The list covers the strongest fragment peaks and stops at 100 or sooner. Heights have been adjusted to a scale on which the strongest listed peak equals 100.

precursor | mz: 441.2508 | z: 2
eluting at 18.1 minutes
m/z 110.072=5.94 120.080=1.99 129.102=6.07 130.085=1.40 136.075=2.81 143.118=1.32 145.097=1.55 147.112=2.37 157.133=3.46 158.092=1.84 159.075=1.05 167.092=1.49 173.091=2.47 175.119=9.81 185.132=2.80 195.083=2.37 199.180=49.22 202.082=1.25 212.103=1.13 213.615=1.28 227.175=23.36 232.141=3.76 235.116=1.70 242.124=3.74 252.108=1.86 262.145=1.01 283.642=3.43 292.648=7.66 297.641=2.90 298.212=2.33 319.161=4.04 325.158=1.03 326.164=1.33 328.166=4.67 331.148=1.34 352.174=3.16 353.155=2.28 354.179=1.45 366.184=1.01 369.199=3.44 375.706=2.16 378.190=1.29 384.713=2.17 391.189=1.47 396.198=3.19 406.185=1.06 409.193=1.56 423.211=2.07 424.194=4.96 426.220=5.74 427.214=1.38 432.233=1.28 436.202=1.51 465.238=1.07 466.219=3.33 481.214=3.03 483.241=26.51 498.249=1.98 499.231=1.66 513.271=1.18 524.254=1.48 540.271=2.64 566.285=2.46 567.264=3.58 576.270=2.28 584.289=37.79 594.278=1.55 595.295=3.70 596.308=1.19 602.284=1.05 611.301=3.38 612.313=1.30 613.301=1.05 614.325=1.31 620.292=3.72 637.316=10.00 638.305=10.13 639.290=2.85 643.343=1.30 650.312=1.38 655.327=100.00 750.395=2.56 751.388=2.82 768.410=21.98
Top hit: ILATGGHGR [high]
Mods: none; Monoisotopic mass: 880.4879 Da; Backbone bonds with an ion: 8 of 8; Specificity: one end was not made by the enzyme; Order taken from the database: none
What each peak is: 110.072 immonium H | 145.097 internal AT-CO | 158.092 y1-NH3 | 159.075 internal TG | 173.091 internal AT | 175.119 y1 | 199.180 a2 | 213.615 y4++ | 227.175 b2 | 232.141 y2 | 242.124 y5++ | 252.108 internal GGH | 283.642 y6-H2O++ | 292.648 y6++ | 298.212 b3 | 319.161 y7-H2O++ | 328.166 y7++ | 352.174 y3-NH3 | 353.155 internal TGGH | 369.199 y3 | 375.706 y8-H2O++ | 384.713 y8++ | 409.193 y4-NH3 | 426.220 y4 | 466.219 y5-NH3 | 483.241 y5 | 567.264 y6-NH3 | 584.289 y6 | 637.316 y7-H2O | 638.305 y7-NH3 | 655.327 y7 | 750.395 y8-H2O | 751.388 y8-NH3 | 768.410 y8

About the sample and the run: Recorded for this sample: organism: Paraescarpia echinospica with endosymbiont; material: trophosome; setting: deep-sea cold seep. Proteins were subjected to digestion with trypsin. Source instrument: LTQ Orbitrap.